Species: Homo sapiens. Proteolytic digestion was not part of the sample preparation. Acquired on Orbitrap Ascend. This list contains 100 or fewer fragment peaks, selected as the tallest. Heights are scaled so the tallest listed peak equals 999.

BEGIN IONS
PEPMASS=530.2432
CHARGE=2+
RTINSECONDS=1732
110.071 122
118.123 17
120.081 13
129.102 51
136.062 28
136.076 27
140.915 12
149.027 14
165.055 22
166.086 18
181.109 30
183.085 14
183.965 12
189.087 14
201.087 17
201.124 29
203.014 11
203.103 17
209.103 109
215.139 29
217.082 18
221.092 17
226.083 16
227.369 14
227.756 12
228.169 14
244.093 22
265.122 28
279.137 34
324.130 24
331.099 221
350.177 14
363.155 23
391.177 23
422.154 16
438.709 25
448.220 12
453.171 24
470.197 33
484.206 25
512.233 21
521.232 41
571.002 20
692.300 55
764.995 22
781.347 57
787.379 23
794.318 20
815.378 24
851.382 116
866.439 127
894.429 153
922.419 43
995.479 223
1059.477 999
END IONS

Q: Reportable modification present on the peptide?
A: The answer is yes: oxidation on M9.

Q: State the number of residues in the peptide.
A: The peptide has 9 residues.

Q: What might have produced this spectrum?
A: HADEKEALM(ox)
Chance of being right: 0.99
Not ruled out: none in contention

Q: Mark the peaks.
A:
m/z 279.137: y2
m/z 350.177: y3
m/z 851.382: y7
m/z 922.419: y8
m/z 209.103: b2
m/z 324.130: b3
m/z 453.171: b4
m/z 781.347: b7
m/z 391.177: b7²⁺
m/z 894.429: b8
m/z 215.139: y2-CH4SO
m/z 787.379: y7-CH4SO
m/z 692.300: b6-H2O
m/z 438.709: b8-H2O²⁺
m/z 181.109: a2
m/z 866.439: a8
m/z 521.232: parent-H2O²⁺
m/z 1059.477: parent
m/z 110.071: immonium H

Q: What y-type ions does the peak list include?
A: y2, y3, y7 and y8.

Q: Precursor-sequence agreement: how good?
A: Calculated m/z 530.2424 implies an error of +1.5 ppm.